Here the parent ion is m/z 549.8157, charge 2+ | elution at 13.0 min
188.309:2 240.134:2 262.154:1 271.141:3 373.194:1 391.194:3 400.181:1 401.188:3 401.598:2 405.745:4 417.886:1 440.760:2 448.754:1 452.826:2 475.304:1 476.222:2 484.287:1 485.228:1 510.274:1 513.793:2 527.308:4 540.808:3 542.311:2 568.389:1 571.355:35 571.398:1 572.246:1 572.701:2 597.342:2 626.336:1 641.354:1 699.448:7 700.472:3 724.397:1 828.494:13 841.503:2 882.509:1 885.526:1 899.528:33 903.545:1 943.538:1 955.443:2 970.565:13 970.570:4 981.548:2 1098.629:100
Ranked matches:
1) (+57.02)-AAAEKPVLSR (confidence 80%)
2) another sequence or form (confidence 20%)
Ion assignments: {"y2": 262.154, "y5": 571.355, "y6": 699.448, "y7": 828.494, "y8": 899.528, "y9": 970.570, "b3": 271.141, "b4": 400.181, "b7": 724.397, "y7-H2O++": 405.745, "y8-NH3": 882.509, "b5-H2O": 510.274, "precursor-H2O++": 540.808, "precursor": 1098.629}

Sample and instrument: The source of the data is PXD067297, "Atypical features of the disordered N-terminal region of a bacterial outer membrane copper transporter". The sample derives from Caulobacter vibrioides NA1000. Sample conditions: strain: NA1000; medium: PYE. Protease: trypsin. The measurements were made on timsTOF Pro.